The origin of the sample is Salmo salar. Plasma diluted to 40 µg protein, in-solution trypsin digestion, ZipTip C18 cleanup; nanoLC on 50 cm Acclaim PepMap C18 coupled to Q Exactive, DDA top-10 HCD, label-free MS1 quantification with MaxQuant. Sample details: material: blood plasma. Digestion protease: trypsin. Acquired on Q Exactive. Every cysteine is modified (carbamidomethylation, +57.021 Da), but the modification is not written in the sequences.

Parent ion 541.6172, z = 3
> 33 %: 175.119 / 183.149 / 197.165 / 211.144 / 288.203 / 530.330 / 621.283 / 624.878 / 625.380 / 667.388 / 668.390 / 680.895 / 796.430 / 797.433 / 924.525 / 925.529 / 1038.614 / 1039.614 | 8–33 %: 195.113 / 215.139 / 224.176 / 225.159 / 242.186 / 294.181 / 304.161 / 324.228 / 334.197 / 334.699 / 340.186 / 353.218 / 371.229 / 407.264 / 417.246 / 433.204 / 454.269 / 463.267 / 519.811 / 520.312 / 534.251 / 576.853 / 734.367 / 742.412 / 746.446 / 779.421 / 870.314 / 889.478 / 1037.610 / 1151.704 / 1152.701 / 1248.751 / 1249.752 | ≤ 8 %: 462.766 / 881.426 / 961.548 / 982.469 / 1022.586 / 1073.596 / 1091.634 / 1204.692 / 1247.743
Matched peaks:
175.119,y1
211.144,b2-NH3
304.161,y2
433.204,y3
534.251,y4
621.283,y5
734.367,y6
742.412,b7
889.478,b8
Candidate sequences:
  VKVQGETFLSTEER (prob. 0.99)
Calculated mass: 1621.8312 Da; Bonds covered: 7 of 13; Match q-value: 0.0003; From protein: Alpha-2-macroglobulin (LOC106580921, A0A1S3NRT6); Protein's organism: Salmo salar; Stretches of unproven order: V1-T7